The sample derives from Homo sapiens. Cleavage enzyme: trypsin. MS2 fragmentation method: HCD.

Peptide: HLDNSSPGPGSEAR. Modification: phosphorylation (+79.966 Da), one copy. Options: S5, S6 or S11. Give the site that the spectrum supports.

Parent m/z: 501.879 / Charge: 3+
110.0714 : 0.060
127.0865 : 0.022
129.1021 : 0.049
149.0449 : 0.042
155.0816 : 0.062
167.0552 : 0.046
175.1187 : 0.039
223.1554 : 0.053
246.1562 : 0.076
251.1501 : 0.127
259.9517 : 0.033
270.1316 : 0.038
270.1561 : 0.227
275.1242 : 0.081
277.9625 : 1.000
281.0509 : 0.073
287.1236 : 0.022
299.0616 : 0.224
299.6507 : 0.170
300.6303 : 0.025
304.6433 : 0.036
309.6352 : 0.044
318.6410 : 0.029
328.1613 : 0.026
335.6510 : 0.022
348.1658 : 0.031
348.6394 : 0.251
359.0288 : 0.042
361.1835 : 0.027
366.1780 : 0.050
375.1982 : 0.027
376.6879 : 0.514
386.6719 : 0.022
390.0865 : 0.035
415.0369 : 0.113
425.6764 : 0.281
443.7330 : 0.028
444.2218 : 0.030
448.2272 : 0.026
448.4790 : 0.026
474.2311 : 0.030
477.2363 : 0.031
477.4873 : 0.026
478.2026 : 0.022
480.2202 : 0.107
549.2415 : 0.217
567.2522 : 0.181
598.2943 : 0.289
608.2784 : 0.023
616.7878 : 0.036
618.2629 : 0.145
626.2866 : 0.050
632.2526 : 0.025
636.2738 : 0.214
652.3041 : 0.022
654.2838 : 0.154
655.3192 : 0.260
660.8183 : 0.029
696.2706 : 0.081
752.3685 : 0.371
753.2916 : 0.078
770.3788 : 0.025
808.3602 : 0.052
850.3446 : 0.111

The modification must be on S11, not on S6, to fit y6(2+) at 348.6394, y8(2+) at 425.6764 and b6 at 654.2838. Ion evidence (y6(2+) at 348.6394, y8(2+) at 425.6764 and b5 at 567.2522) fits S11, not S5. The modification resides on S11; written in full, HLDNSSPGPGS[+79.9663]EAR.

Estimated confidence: very strong
Peaks accounted for:
- Imm-H, 110.0714
- internal PG-CO, 127.0865
- internal PG, 155.0816
- y1, 175.1187
- a2, 223.1554
- y2, 246.1562
- b2, 251.1501
- b5-H2O(2+), 275.1242
- y6-H3PO4(2+), 299.6507
- b6-H2O(2+), 318.6410
- y7-H3PO4(2+), 328.1613
- b3-H2O, 348.1658
- y6(2+), 348.6394
- b3, 366.1780
- y3, 375.1982
- y8-H3PO4(2+), 376.6879
- y8(2+), 425.6764
- y4-H3PO4, 444.2218
- b4, 480.2202
- b5-H2O, 549.2415
- b5, 567.2522
- y6-H3PO4, 598.2943
- a6, 626.2866
- b6-H2O, 636.2738
- b6, 654.2838
- y7-H3PO4, 655.3192
- y6, 696.2706
- y8-H3PO4, 752.3685
- y7, 753.2916
- b8, 808.3602
- y8, 850.3446